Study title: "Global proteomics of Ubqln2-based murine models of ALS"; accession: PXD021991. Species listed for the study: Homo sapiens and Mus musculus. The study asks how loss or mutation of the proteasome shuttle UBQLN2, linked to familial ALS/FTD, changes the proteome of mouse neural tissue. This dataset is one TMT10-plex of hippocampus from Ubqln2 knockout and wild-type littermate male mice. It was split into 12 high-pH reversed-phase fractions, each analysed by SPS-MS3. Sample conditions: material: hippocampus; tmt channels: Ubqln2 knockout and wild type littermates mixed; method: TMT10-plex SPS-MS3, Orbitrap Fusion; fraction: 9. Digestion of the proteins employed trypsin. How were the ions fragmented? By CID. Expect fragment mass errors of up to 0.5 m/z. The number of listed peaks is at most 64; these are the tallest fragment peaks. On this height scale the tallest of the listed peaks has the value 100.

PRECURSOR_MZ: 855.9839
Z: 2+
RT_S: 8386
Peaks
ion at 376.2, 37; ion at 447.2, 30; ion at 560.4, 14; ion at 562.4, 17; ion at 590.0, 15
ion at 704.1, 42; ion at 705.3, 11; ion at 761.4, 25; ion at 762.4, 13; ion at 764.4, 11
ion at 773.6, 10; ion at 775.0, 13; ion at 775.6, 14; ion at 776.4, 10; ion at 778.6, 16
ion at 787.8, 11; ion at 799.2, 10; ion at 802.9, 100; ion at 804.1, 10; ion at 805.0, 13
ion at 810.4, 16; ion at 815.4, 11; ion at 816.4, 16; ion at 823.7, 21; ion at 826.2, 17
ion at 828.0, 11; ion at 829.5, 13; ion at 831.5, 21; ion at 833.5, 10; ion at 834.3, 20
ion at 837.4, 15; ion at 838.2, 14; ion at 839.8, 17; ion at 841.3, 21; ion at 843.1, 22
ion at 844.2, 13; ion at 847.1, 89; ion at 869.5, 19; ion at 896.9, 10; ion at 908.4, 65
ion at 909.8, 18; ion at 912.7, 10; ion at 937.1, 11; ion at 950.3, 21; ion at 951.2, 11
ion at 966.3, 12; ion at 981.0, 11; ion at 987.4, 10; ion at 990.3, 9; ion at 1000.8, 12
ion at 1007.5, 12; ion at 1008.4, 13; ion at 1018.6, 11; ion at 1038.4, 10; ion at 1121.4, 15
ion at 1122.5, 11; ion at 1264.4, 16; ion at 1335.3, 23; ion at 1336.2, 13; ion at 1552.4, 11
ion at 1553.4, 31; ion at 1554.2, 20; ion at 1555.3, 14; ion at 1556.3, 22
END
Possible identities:
  (tmt)-SC(cam)LNVFSNLAK(tmt), 99%
Calculated monoisotopic mass: 1709.9540 Da | Cleavages seen: 7 of 10 | Protein: Intermembrane lipid transfer protein VPS13C (Vps13c, Q8BX70) | Protein positions: 2389-2399 | Stretches of unproven order: S1-L3, S7-N8
Marked peaks: 376.2 = y1 | 447.2 = y2 | 560.4 = y3 | 590.0 = b3 | 704.1 = b4 | 705.3 = b4 M+1 | 761.4 = y5 | 762.4 = y5 M+1 | 847.1 = prec-H2O^2 | 908.4 = y6 | 950.3 = b6 | 951.2 = b6 M+1 | 1007.5 = y7 | 1121.4 = y8 | 1122.5 = y8 M+1 | 1264.4 = b9